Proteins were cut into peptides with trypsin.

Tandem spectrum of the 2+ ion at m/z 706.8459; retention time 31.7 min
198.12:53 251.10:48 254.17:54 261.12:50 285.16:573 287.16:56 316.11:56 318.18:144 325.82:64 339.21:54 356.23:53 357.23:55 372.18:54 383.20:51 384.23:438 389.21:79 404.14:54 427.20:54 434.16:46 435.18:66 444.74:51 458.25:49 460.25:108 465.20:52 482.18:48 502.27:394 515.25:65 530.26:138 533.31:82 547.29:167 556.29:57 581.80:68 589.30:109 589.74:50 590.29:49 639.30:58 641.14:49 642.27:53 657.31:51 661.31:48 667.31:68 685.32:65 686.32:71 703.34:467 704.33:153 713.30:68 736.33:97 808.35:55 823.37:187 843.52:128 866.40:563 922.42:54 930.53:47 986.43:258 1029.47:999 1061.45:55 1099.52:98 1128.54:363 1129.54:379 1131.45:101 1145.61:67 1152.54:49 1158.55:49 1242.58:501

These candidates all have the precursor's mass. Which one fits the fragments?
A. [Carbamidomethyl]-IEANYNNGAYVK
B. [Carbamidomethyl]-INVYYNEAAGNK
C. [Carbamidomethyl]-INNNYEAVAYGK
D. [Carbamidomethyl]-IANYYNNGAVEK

B: [Carbamidomethyl]-INVYYNEAAGNK. In terms of matched b and y ions, the counts are 2 for A, 13 for B, 3 for C and 1 for D.

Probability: 0.85
Identified fragments: 318.18 (y3 +GNK), 389.21 (y4 +A), 460.25 (y5 +A), 589.30 (y6 +E), 703.34 (y7 +N), 866.40 (y8 +Y), 1029.47 (y9 +Y), 1128.54 (y10 +V), 1242.58 (y11 +N), 285.16 (b2 +[Carbamidomethyl]-IN), 384.23 (b3 +V), 547.29 (b4 +Y), 1152.54 (b10), 372.18 (y4-NH3), 685.32 (y7-H2O), 686.32 (y7-NH3), 530.26 (b4-NH3), 356.23 (a3), 1129.54 (y10 iso1)